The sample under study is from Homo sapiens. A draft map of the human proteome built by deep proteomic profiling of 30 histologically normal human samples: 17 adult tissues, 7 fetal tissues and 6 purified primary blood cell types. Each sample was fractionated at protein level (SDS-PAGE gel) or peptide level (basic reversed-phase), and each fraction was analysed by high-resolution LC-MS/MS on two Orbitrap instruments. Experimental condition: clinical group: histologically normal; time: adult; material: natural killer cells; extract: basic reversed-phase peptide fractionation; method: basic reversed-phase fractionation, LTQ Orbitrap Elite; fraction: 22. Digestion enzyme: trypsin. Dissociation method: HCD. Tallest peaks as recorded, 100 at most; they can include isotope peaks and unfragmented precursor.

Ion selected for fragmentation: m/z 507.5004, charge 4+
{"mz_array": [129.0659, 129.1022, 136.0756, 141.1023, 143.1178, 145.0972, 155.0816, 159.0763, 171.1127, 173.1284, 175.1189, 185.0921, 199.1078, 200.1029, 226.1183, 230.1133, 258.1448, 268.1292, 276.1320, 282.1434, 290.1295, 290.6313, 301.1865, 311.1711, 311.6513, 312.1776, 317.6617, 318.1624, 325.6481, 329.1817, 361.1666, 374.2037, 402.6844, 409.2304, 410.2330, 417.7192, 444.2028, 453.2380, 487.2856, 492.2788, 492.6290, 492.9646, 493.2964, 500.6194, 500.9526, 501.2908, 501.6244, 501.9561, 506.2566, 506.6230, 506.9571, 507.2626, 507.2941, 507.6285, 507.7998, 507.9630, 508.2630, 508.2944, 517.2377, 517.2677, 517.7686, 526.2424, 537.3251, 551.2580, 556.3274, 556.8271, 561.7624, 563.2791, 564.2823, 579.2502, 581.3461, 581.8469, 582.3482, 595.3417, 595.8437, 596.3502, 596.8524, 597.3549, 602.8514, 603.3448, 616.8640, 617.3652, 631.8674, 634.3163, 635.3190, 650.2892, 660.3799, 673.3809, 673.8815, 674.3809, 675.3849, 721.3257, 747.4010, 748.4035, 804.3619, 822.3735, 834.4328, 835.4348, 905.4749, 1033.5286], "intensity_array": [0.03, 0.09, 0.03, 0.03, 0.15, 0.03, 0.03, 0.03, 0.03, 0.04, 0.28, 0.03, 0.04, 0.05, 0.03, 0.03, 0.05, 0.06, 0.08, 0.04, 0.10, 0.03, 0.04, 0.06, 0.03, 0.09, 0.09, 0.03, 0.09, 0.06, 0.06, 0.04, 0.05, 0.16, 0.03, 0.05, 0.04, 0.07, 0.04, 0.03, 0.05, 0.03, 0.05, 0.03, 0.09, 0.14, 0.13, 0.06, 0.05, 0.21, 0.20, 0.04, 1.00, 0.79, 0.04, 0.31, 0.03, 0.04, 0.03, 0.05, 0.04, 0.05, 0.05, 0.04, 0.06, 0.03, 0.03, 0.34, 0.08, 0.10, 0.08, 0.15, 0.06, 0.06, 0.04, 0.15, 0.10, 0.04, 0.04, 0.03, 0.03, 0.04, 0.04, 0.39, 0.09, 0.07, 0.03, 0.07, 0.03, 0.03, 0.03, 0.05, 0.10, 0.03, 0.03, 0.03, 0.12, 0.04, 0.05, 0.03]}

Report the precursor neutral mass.
It is 2025.972 Da, since (m/z − 1.00728) × 4 gives that value.

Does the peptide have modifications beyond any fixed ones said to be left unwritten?
Yes. Mods: cyclisation to pyroglutamate on the N-terminus.

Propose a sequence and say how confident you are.
(-17.03)-QSKDHAATTAGAASLAGGHHR - 99%

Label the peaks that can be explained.
* 634.3163 = y6
* 563.2791 = y5
* 175.1189 = y1
* 834.4328 = y8
* 290.1295 = b5^2+
* 747.4010 = y7
* 579.2502 = b5
* 325.6481 = b6^2+
* 635.3190 = y6 13C
* 317.6617 = y6^2+
* 312.1776 = y2
* 564.2823 = y5 13C
* 453.2380 = y9^2+
* 650.2892 = b6
* 329.1817 = int. SLAG
* 361.1666 = b7^2+
* 402.6844 = b8-H2O^2+
* 517.2677 = y11^2+
* 721.3257 = b7
* 905.4749 = y9
* 200.1029 = int. AGA
* 417.7192 = y8^2+
* 526.2424 = b11^2+
* 282.1434 = y5^2+
* 835.4348 = y8 13C
* 374.2037 = y7^2+
* 551.2580 = a5
* 517.7686 = y11^2+ 13C
* 230.1133 = int. TAG
* 561.7624 = b12^2+
* 748.4035 = y7 13C
* 517.2377 = b11-H2O^2+
* 155.0816 = b3-H2O^2+
* 129.0659 = int. AG
* 290.6313 = b5^2+ 13C
* 822.3735 = b8
* 804.3619 = b8-H2O
* 318.1624 = y6^2+ 13C
* 1033.5286 = y11
* 159.0763 = int. AS

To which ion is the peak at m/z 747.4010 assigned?
m/z 747.4010 is assigned as y7, that is, the last 7 residues (LAGGHHR), charge 1+.

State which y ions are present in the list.
y1, y2, y5, y6, y7, y8, y9 and y11.

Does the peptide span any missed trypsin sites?
n = 1; after K3.